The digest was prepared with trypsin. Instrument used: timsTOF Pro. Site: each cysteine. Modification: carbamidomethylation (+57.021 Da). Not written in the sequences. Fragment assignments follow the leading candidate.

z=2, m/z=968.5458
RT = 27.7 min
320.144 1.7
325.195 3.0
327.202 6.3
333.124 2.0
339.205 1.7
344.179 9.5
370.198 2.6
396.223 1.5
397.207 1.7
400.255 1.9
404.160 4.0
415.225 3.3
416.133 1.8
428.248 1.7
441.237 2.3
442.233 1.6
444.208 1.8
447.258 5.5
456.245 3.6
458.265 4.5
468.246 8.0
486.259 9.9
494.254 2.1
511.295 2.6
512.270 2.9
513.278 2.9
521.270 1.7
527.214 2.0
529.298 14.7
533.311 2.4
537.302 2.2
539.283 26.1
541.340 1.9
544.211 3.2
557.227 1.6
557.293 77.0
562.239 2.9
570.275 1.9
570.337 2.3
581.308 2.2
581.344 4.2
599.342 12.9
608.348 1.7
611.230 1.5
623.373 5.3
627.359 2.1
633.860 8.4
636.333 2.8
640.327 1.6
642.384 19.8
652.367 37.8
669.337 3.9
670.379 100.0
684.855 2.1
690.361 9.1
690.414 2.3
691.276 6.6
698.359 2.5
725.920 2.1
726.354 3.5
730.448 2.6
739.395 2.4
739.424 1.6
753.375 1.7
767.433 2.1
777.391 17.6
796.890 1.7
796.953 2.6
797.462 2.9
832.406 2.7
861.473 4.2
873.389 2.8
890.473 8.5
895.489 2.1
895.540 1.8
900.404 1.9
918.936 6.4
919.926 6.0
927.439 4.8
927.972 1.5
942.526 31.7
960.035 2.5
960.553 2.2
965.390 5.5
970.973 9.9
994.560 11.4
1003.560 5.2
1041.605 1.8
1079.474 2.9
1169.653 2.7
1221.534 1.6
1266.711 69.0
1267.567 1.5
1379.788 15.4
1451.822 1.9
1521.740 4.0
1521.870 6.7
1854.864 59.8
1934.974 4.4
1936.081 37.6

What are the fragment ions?
- y7, 730.45
- y9, 942.53
- y10, 1041.61
- y11, 1169.65
- y12, 1266.71
- y12^2, 633.86
- y13, 1379.79
- y14^2, 725.92
- y15, 1521.87
- y16^2, 796.95
- y17^2, 861.47
- b3, 344.18
- b4, 415.23
- b5, 486.26
- b6, 557.29
- b7, 670.38
- b8, 767.43
- b9, 895.49
- b10, 994.56
- b4-18, 397.21
- b5-18, 468.25
- b6-18, 539.28
- b7-18, 652.37
- a5, 458.27
- a6, 529.30
- a7, 642.38
- precursor-17^2, 960.04
- precursor, 1936.08
- int AAAL, 327.20
- int LPQ, 339.21
- int PDVVT, 512.27
- int PQVPDV, 636.33

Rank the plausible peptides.
TLEAAALPQVPDVVTAVNK [99%]

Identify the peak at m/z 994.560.
The m/z 994.560 peak is b10, meaning the first 10 residues (TLEAAALPQV), charge 1+.

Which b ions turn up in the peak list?
b3, b4, b5, b6, b7, b8, b9 and b10.

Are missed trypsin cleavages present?
None were missed.

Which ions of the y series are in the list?
y7, y9, y10, y11, y12, y13, y14, y15, y16 and y17.